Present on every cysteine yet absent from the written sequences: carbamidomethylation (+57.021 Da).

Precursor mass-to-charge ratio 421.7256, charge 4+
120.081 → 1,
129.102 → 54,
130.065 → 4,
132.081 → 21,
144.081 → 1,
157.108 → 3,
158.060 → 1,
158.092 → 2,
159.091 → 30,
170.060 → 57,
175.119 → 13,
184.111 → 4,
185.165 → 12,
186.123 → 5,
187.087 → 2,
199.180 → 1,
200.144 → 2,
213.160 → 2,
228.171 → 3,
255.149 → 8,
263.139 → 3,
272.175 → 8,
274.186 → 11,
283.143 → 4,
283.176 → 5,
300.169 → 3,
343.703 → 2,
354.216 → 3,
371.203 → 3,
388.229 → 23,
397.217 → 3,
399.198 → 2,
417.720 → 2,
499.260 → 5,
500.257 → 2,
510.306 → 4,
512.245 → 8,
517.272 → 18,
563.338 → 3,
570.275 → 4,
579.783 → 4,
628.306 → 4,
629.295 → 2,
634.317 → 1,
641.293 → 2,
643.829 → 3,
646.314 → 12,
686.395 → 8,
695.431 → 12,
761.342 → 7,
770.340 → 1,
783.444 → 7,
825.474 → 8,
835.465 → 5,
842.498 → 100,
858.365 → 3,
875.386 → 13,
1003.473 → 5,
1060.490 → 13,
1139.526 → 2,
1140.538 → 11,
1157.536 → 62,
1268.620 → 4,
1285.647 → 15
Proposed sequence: WLVKPGKNDEENVR 99%
Formula: C74H118N22O23 | Calculated monoisotopic mass: 1682.8740 Da | Matched intensity: 49% | Cleavages seen: 12 of 13 | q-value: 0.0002 | From protein: Amidohydrolase 3 domain-containing protein (SMACR_01410, A0A8S8ZXU6) | Precursor neutral mass: 1682.873 Da | Termini: one end was not made by the enzyme | Residues the ladder does not order: W1-L2
Peaks accounted for: [(157.108, "y1-H2O"), (158.092, "y1-NH3"), (159.091, "W immonium"), (175.119, "y1"), (185.165, "internal-LV-CO"), (186.123, "internal-GK"), (213.160, "internal-LV"), (228.171, "internal-VK"), (272.175, "a2"), (274.186, "y2"), (283.176, "internal-KPG"), (300.169, "b2"), (371.203, "y3-NH3"), (388.229, "y3"), (397.217, "internal-PGKN"), (499.260, "y4-H2O"), (510.306, "b4-NH3"), (512.245, "internal-PGKND"), (517.272, "y4"), (570.275, "y10-H2O²⁺"), (628.306, "y5-H2O"), (629.295, "y5-NH3"), (634.317, "y11-H2O²⁺"), (646.314, "y5"), (761.342, "y6"), (858.365, "y7-NH3"), (875.386, "y7"), (1003.473, "y8"), (1060.490, "y9"), (1139.526, "y10-H2O"), (1140.538, "y10-NH3"), (1157.536, "y10"), (1268.620, "y11-NH3"), (1285.647, "y11")]

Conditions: Taxonomy: Sordaria macrospora. Protein cleavage by trypsin.